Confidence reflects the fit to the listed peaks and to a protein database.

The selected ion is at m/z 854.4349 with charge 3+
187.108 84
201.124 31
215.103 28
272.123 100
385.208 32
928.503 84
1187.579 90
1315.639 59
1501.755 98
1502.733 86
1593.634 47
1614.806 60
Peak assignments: a2 (187.108), internal-IS (201.124), b2 (215.103), b3 (272.123), b4 (385.208), y7 (928.503), y10 (1187.579), y11 (1315.639), y13 (1501.755), y14 (1614.806)
Candidates, best first:
1. DVGLVNYWISVQGSDHFQLEVR | 90%
Mods: none; Calculated mass: 2560.2710 Da; Bonds covered: 8 of 21; Source protein: Beta-glucuronidase (Gusb, P06760); Residues: 239-260

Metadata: The analysed material came from Rattus norvegicus. Experimental condition: method: nanoLC-MS/MS, data-dependent acquisition, label-free. Protein digestion was performed with trypsin.